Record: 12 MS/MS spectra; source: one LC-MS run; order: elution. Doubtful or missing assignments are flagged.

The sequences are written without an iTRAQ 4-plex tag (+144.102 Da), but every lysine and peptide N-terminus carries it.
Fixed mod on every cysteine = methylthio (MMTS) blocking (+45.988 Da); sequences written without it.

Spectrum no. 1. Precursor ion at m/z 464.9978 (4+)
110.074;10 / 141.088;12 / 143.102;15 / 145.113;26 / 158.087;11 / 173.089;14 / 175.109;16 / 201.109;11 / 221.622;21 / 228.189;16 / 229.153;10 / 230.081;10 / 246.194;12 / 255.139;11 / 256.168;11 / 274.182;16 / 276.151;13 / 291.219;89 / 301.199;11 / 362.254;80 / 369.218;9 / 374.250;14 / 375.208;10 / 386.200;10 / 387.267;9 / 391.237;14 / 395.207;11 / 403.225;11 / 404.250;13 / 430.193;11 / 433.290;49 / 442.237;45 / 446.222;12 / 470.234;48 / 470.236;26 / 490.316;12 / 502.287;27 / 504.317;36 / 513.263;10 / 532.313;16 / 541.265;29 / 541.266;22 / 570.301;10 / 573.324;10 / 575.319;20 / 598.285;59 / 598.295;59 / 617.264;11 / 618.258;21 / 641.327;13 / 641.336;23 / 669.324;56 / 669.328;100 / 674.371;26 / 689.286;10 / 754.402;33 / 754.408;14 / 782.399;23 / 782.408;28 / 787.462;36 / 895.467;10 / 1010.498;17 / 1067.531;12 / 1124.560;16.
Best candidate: MGHAGAIIDGGAGTAAAK
Estimated probability: 0.99
Calculated mass: 1855.9818 Da
Mass error: -10.6 ppm
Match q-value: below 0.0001
Fragment matches: 276.151 (b1) | 291.219 (y1) | 362.254 (y2) | 433.290 (y3) | 442.237 (a3) | 470.234 (b3) | 504.317 (y4) | 541.266 (b4) | 598.285 (b5) | 598.295 (b12(2+)) | 641.327 (a6) | 669.324 (b6) | 754.402 (y16-NH3(2+)) | 754.408 (a7) | 782.408 (b7) | 1067.531 (b10) | 1124.560 (b11)

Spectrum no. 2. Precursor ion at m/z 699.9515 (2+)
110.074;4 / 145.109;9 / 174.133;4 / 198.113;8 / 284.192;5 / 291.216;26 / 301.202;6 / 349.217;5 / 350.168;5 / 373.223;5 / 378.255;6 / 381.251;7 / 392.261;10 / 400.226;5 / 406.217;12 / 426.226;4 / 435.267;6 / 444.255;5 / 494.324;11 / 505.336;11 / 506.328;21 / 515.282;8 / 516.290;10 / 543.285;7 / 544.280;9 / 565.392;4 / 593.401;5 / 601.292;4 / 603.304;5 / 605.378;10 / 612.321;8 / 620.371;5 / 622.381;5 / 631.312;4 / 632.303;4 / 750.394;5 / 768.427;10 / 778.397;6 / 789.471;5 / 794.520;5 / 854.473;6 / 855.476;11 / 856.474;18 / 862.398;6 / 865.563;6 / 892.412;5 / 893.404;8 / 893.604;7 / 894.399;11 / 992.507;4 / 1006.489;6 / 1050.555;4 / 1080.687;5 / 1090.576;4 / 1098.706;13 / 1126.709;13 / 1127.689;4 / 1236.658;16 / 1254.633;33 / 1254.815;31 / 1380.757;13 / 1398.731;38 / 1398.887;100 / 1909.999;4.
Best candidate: RPLVAIVAGSK
Estimated probability: 0.90
Calculated mass: 1397.8962 Da
Mass error: -5.5 ppm
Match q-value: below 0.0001
Fragment matches: 145.109 (tag ion) | 291.216 (y1) | 435.267 (y3) | 494.324 (b3-NH3) | 593.401 (b4-NH3) | 605.378 (y5) | 893.604 (b7) | 1080.687 (y10-H2O) | 1098.706 (y10)

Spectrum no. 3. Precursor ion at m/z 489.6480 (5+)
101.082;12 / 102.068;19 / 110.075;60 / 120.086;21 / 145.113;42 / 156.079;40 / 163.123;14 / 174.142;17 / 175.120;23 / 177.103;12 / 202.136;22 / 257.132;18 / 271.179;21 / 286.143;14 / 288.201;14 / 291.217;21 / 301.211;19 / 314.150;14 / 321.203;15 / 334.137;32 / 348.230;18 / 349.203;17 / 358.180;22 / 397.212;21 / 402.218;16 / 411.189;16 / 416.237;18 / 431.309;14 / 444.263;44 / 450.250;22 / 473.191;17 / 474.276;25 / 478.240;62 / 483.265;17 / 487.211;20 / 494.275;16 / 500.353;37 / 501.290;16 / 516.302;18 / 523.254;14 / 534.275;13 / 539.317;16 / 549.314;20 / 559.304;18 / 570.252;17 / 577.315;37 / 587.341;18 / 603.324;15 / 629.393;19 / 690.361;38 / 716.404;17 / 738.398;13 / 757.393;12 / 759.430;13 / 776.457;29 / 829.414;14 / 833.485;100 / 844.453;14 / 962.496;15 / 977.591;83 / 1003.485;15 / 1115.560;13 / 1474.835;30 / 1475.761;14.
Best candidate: REEREHYLQQQLSEIWR
Estimated probability: 0.80
Fragment matches: 175.120 (y1) | 301.211 (b1) | 349.203 (b4-H2O(2+)) | 402.218 (y6(2+)) | 474.276 (y3) | 534.275 (y12(3+)) | 559.304 (b3) | 603.324 (y4) | 690.361 (y5) | 757.393 (b10(2+)) | 844.453 (b5)

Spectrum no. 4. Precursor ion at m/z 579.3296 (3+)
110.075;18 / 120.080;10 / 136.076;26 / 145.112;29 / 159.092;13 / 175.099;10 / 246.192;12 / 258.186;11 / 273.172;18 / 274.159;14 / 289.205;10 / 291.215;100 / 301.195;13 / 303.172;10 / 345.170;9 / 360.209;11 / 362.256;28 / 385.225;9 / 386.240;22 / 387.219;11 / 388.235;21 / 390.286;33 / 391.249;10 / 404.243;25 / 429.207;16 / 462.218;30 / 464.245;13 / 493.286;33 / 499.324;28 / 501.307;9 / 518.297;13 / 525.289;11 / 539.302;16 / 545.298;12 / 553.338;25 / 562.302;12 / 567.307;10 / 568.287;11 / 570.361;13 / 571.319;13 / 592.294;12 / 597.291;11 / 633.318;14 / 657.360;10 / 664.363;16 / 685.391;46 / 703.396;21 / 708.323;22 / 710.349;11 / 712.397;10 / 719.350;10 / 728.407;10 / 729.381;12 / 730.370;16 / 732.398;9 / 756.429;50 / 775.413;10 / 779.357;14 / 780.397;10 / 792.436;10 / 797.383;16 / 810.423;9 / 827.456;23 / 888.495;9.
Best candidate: QILADAAVEQYVK
Estimated probability: 0.99
Calculated mass: 1734.9760 Da
Mass error: -5.2 ppm
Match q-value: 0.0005
Fragment matches: 136.076 (imm Y) | 273.172 (b1) | 291.215 (y1) | 390.286 (y2) | 499.324 (b3) | 553.338 (y3) | 570.361 (b4) | 664.363 (y4-NH3) | 685.391 (b5) | 732.398 (y12(2+)) | 756.429 (b6) | 792.436 (y5-H2O) | 827.456 (b7)

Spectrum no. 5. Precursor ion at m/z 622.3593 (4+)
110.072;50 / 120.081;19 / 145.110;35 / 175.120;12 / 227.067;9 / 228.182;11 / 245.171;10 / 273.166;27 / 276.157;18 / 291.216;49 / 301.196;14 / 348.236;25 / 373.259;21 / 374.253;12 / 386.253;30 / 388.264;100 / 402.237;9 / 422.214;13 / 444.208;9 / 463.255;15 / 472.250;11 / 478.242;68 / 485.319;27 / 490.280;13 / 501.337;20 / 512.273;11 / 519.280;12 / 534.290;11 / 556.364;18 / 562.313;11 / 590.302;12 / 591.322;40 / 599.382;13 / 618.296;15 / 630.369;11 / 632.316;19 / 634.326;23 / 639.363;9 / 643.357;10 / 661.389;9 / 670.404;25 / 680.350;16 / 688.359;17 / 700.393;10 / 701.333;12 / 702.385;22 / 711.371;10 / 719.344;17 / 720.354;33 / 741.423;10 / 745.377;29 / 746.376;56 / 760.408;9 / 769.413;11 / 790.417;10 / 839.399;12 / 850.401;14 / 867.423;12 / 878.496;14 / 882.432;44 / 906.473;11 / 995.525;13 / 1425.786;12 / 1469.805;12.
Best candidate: QIVANAGGEGSVVLNKVVDGK
Estimated probability: 0.99
Calculated mass: 2485.4230 Da
Mass error: -6.0 ppm
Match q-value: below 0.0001
Fragment matches: 145.110 (tag ion) | 245.171 (a1) | 273.166 (b1) | 291.216 (y1) | 348.236 (y2) | 386.253 (b2) | 463.255 (y3) | 485.319 (b3) | 556.364 (b4) | 661.389 (y5) | 670.404 (b5) | 741.423 (b6)

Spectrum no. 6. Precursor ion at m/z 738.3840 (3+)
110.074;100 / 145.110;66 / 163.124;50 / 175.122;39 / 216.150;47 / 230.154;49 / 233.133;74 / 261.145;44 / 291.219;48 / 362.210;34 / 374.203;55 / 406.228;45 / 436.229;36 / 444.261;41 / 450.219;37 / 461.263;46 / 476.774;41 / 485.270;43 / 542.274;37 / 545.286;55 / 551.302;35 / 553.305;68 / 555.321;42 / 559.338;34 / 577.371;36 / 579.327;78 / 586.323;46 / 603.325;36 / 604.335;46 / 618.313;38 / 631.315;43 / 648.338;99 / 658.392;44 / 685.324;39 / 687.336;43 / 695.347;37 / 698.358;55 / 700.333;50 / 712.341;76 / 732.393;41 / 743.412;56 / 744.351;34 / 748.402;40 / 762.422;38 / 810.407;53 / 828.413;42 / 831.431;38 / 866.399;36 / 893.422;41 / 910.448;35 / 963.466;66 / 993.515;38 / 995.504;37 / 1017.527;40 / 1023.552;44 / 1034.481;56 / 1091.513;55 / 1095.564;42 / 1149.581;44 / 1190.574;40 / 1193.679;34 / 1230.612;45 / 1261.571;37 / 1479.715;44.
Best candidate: VTPHPYLAVGAPYTGSPWR
Estimated probability: 0.90
Calculated mass: 2212.1551 Da
Mass error: -11.3 ppm
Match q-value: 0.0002
Fragment matches: 110.074 (imm H) | 175.122 (y1) | 374.203 (int PYL) | 476.774 (b7(2+)) | 545.286 (y4) | 579.327 (b4) | 631.315 (y12(2+)) | 658.392 (b5-H2O) | 685.324 (y6-H2O) | 732.393 (precursor-H2O(3+)) | 866.399 (y7) | 963.466 (y8) | 1023.552 (b8) | 1034.481 (y9) | 1091.513 (y10) | 1190.574 (y11)

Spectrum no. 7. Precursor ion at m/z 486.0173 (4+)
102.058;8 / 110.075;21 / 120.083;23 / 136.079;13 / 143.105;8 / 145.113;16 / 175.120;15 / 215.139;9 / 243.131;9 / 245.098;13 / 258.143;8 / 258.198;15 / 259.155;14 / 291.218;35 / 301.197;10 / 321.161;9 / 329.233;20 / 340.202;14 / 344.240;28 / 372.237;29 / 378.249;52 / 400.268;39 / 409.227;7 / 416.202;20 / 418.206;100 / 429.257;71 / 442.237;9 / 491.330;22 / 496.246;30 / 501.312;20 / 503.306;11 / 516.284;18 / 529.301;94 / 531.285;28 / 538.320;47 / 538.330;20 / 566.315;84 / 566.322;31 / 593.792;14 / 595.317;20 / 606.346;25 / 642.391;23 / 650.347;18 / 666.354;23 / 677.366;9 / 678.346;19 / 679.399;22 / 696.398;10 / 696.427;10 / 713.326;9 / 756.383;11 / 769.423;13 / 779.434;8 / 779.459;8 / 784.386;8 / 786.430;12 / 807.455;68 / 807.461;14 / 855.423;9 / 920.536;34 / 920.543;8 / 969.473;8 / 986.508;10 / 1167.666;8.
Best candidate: LAAEILEAAENRGNAVR
Estimated probability: 0.99
Calculated mass: 1940.0561 Da
Mass error: -8.2 ppm
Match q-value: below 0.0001
Fragment matches: 175.120 (y1) | 258.198 (b1) | 329.233 (b2) | 400.268 (b3) | 442.237 (y4-NH3) | 501.312 (a4) | 516.284 (y5) | 529.301 (b4) | 593.792 (y11(2+)) | 642.391 (b5) | 650.347 (y12(2+)) | 786.430 (y7) | 969.473 (y9-NH3) | 986.508 (y9)

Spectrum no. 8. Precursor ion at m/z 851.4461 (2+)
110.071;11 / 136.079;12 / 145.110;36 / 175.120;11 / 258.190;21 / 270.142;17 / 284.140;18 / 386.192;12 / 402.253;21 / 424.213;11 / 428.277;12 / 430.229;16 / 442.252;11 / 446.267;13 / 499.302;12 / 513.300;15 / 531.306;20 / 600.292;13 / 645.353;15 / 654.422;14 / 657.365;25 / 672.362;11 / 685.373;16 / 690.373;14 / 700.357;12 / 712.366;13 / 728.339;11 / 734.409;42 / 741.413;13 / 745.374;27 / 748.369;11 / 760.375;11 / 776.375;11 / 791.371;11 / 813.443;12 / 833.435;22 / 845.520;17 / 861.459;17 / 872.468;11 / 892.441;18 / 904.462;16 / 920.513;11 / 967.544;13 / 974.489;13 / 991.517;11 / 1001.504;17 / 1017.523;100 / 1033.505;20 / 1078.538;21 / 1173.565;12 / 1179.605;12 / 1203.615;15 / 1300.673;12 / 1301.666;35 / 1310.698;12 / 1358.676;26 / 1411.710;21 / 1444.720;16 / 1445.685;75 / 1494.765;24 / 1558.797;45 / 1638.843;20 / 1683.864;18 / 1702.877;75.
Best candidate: ISGPWPADTLFTPR
Estimated probability: 0.90
Calculated mass: 1700.9008 Da
Mass error: -13.6 ppm
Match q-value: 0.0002
Fragment matches: 145.110 (tag ion) | 175.120 (y1) | 258.190 (b1) | 402.253 (b3) | 499.302 (b4) | 685.373 (b5) | 734.409 (y6) | 1017.523 (y9) | 1203.615 (y10) | 1300.673 (y11) | 1444.720 (y13)

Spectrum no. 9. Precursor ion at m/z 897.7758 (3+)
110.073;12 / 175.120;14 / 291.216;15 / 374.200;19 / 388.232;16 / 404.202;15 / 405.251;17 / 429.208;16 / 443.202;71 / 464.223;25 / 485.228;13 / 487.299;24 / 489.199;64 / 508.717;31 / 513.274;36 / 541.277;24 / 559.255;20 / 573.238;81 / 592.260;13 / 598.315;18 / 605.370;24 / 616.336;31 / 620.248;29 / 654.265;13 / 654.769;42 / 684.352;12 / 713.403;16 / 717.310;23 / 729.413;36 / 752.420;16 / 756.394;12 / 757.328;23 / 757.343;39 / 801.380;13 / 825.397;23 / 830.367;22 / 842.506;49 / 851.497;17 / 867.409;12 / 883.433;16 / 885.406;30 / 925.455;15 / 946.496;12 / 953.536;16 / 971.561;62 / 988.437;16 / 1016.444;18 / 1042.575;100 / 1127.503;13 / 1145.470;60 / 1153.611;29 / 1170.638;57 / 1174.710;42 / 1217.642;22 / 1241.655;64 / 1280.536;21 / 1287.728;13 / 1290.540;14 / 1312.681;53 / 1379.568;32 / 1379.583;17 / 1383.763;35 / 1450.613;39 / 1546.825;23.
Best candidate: MAGHTDQMEYAAAQAELLEQIAR
Estimated probability: 0.99
Calculated mass: 2690.2914 Da
Mass error: +5.3 ppm
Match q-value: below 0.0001
Fragment matches: 110.073 (imm H) | 175.120 (y1) | 404.202 (b3) | 443.202 (b7(2+)) | 487.299 (y4) | 508.717 (b8(2+)) | 513.274 (a4) | 541.277 (b4) | 573.238 (b9(2+)) | 616.336 (y5) | 654.769 (b10(2+)) | 717.310 (b12-NH3(2+)) | 729.413 (y6) | 757.343 (b6) | 842.506 (y7) | 885.406 (b7) | 953.536 (y8-H2O) | 971.561 (y8) | 988.437 (a8) | 1016.444 (b8) | 1042.575 (y9) | 1145.470 (b9) | 1153.611 (y10-NH3) | 1170.638 (y10) | 1290.540 (b10-H2O) | 1379.583 (b11) | 1383.763 (y13) | 1450.613 (b12) | 1546.825 (y14)

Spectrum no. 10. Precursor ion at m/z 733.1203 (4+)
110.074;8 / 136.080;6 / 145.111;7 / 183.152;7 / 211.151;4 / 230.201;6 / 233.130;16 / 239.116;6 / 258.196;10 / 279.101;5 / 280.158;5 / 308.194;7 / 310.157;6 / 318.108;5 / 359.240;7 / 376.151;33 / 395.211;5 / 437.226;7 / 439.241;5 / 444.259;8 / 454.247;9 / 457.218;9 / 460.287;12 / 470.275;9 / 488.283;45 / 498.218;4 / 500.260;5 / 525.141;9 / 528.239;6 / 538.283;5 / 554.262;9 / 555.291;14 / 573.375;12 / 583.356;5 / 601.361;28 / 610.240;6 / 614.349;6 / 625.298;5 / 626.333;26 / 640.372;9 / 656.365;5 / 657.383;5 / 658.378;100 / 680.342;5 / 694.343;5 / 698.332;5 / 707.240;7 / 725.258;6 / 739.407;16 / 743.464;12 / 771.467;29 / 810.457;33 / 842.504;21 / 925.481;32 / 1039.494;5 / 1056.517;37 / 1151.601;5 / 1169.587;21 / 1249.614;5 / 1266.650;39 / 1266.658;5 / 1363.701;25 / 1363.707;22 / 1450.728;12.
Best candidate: LTELGLAPYDCLSPPLMDALATHAAR
Estimated probability: 0.99
Calculated mass: 2928.4669 Da
Mass error: -5.1 ppm
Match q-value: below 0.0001
Fragment matches: 110.074 (imm H) | 230.201 (a1) | 258.196 (b1) | 308.194 (int PPL) | 318.108 (int MDA) | 359.240 (b2) | 437.226 (y4-NH3) | 454.247 (y4) | 460.287 (a3) | 470.275 (b3-H2O) | 488.283 (b3) | 525.141 (int PYDC) | 538.283 (y5-NH3) | 554.262 (int PPLMD) | 555.291 (y5) | 583.356 (b4-H2O) | 601.361 (b4) | 625.298 (int PPLMDA) | 626.333 (y6) | 640.372 (b5-H2O) | 658.378 (b5) | 725.258 (int PYDCLS) | 739.407 (y7) | 771.467 (b6) | 810.457 (y8) | 842.504 (b7) | 925.481 (y9) | 1039.494 (y10-NH3) | 1056.517 (y10) | 1151.601 (y11-H2O) | 1169.587 (y11) | 1249.614 (y12-NH3) | 1266.658 (y12) | 1363.707 (y13) | 1450.728 (y14)

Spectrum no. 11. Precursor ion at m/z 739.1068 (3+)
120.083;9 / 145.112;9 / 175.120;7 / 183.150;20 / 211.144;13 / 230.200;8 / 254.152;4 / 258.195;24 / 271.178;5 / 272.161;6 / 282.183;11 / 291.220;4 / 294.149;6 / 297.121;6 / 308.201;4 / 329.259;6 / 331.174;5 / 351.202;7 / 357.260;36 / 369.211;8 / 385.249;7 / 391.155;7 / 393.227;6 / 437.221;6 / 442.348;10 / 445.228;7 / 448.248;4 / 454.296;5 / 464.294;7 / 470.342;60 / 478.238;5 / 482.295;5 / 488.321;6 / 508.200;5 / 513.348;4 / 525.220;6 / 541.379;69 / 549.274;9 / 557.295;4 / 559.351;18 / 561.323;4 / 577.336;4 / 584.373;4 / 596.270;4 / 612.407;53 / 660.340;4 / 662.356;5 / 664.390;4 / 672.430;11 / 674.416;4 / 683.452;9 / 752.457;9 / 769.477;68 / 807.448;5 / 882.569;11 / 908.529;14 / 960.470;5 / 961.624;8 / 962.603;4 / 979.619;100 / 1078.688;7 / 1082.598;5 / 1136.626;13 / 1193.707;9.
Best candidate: IVITRMGM[Oxidation]LAVTPPQKR
Estimated probability: 0.60
Lower-ranked matches: IVITRM[Oxidation]GMLAVTPPQKR (confidence 0.30)
The fragments leave the site open.
Fragment matches for the first candidate: 175.120 (y1) | 230.200 (a1) | 254.152 (int AVT-H2O) | 258.195 (b1) | 272.161 (int AVT) | 357.260 (b2) | 385.249 (y5(2+)) | 442.348 (a3) | 470.342 (b3) | 664.390 (b11-H2O(2+)) | 672.430 (y4) | 752.457 (y5-NH3) | 769.477 (y5)

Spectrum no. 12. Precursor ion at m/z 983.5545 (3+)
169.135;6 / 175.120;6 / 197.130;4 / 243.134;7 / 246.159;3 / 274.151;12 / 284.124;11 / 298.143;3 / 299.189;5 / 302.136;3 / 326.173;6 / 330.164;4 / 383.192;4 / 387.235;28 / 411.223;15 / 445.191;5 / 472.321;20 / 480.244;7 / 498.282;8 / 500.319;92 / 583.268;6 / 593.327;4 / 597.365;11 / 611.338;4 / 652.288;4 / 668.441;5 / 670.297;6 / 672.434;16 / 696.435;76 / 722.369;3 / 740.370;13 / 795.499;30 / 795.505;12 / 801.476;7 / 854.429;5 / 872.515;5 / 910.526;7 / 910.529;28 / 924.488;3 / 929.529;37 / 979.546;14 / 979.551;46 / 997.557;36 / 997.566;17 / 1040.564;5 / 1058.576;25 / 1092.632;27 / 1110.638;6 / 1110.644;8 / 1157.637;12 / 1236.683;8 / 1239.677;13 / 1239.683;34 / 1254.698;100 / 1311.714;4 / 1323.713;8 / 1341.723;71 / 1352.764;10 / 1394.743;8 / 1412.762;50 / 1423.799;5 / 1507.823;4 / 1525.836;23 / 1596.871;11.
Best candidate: ELLPVVDSLELALASPVEGAESIALLR
Estimated probability: 0.99
Calculated mass: 2947.6603 Da
Mass error: -6.3 ppm
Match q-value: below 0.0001
Fragment matches: 175.120 (y1) | 243.134 (int LE) | 246.159 (a1) | 274.151 (b1) | 330.164 (int SLE) | 383.192 (int PVEG) | 387.235 (b2) | 411.223 (int PVVD) | 445.191 (int DSLE) | 472.321 (y4) | 500.319 (b3) | 583.268 (int PVEGAE) | 597.365 (b4) | 611.338 (int PVVDSL) | 668.441 (a5) | 672.434 (y6) | 696.435 (b5) | 795.505 (b6) | 801.476 (y7) | 872.515 (y8) | 910.529 (b7) | 929.529 (y9) | 979.551 (b8-H2O) | 997.566 (b8) | 1040.564 (y10-H2O) | 1058.576 (y10) | 1092.632 (b9-H2O) | 1110.644 (b9) | 1157.637 (y11) | 1236.683 (y12-H2O) | 1239.683 (b10) | 1254.698 (y12) | 1323.713 (y13-H2O) | 1341.723 (y13) | 1352.764 (b11) | 1394.743 (y14-H2O) | 1412.762 (y14) | 1423.799 (b12) | 1507.823 (y15-H2O) | 1525.836 (y15) | 1596.871 (y16)

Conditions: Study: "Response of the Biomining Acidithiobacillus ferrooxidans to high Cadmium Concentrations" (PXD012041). Organism(s): Acidithiobacillus ferrooxidans ATCC 53993. Cells washed, sonicated; proteins precipitated, reduced (TCEP), alkylated (MMTS), trypsin-digested, iTRAQ 4-plex labelled (114 control, 115 adapted 100 mM CdSO4, 116 75 mM CdSO4 shock), pooled; nanoLC C18 250 min gradient, TripleTOF 5600 IDA. Conditions of this sample: strain: ATCC 53993; material: cells; itraq mix: control (114), adapted to 100 mM CdSO4 (115), 60 min shock in 75 mM CdSO4 (116). Enzyme: trypsin. The spectra were recorded on TripleTOF 5600.